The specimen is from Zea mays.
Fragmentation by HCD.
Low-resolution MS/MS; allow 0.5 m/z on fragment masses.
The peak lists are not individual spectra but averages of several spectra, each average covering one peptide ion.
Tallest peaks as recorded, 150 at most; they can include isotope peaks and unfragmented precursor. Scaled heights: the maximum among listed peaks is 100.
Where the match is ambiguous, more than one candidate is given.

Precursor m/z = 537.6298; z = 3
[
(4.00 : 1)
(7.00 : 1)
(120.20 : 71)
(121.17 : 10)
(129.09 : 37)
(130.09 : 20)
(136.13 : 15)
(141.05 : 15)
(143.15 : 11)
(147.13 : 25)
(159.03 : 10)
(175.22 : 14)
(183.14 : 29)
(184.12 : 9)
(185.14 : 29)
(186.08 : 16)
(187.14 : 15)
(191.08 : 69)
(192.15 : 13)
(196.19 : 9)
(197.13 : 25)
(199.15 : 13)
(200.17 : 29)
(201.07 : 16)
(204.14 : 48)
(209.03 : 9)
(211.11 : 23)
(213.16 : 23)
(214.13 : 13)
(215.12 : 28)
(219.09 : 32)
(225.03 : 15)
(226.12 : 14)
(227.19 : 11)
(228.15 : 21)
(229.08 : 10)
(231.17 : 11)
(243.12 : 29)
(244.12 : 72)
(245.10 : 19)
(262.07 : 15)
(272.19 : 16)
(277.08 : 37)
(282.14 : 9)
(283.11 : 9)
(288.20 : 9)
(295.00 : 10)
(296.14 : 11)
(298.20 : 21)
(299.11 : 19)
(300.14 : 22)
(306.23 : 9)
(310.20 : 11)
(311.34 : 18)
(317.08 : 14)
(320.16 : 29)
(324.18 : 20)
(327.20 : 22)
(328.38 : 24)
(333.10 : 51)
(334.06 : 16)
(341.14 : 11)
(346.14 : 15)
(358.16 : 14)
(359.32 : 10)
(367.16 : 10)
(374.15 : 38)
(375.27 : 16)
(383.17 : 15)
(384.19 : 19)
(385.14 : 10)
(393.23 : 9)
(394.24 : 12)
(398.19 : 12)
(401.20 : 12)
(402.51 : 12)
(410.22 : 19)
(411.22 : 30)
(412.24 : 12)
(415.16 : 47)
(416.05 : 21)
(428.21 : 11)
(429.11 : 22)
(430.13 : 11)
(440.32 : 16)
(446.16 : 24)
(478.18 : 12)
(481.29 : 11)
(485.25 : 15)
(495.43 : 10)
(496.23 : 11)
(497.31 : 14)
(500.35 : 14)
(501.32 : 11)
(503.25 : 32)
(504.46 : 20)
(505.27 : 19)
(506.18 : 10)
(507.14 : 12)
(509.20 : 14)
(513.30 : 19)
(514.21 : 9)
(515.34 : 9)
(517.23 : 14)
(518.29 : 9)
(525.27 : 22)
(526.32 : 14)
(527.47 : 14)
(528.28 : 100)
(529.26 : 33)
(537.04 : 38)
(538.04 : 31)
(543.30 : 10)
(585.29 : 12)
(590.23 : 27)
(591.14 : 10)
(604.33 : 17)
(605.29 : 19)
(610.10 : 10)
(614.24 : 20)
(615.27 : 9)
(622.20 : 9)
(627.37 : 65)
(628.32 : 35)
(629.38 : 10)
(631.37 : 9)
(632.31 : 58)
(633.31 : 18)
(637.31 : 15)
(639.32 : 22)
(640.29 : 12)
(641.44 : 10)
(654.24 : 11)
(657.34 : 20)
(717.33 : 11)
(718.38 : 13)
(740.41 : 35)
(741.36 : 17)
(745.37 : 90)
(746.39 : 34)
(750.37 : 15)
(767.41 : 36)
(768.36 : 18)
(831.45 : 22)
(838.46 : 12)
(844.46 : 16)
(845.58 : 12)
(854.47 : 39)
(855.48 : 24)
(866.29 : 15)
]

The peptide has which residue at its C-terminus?
K = lysine.

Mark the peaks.
y1-H2O = 129.09, y1 = 147.13, a2 = 183.14, y2 = 204.14, b2 = 211.11, b3-H2O = 306.23, b3 = 324.18, y4 = 374.15, b7²⁺ = 384.19, b4-H2O = 393.23, b4 = 411.22, y5-H2O = 485.25, y5 = 503.25, b5 = 525.27, y6 = 632.31, y6 M+1 = 633.31, b6 = 639.32, y7 = 745.37, y7 M+1 = 746.39, b7 = 767.41, b7 M+1 = 768.36, y8 = 844.46

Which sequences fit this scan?
  IPLSNNQVIEEGLGK, very high

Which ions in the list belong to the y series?
y1, y2, y4, y5, y6, y7 and y8.